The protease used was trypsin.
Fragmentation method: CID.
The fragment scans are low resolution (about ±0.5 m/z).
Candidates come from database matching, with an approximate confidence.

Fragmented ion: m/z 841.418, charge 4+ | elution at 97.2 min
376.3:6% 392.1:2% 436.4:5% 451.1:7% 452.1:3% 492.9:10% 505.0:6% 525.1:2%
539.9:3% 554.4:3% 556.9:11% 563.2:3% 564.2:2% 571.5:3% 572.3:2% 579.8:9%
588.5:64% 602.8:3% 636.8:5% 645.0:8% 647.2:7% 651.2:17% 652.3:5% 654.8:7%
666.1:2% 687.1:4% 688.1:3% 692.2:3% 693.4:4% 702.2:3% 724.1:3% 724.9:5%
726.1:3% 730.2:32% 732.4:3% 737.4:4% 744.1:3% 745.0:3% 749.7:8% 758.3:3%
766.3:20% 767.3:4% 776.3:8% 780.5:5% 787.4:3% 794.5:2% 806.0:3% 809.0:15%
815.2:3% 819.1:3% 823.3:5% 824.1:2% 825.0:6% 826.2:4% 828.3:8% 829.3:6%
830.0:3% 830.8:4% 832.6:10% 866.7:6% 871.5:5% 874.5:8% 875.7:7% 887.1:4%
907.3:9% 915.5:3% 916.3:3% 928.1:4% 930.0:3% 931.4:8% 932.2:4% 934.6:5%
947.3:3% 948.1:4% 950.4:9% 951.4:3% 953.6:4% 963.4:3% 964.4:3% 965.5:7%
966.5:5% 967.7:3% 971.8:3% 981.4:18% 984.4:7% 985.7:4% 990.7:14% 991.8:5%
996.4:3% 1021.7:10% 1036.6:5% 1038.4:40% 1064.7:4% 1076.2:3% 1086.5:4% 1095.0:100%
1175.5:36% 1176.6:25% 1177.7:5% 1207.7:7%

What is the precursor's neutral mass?
In daltons, 3361.643, from (m/z − 1.00728) × 4.

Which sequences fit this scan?
1. (+229.16)-HLDYLIQC(+57.02)TNEMNVNIPQLADSLFER - good, 90%

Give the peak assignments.
451.1,y3
651.2,y5
766.3,y6
950.4,y8
1175.5,y10
588.5,y10^2+
645.0,y11^2+
758.3,b4
871.5,b5
984.4,b6
492.9,b6^2+
556.9,b7^2+
809.0,b11^2+
981.4,b14^2+
1038.4,b15^2+
1095.0,b16^2+
452.1,y3 isotope
652.3,y5 isotope
767.3,y6 isotope
951.4,y8 isotope
1176.6,y10 isotope

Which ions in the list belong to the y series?
y3, y5, y6, y8, y10 and y11.

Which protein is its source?
Phosphatidylinositol-binding clathrin assembly protein (PICALM, Q13492), residues 41 to 66.

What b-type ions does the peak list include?
b4, b5, b6, b7, b11, b14, b15 and b16.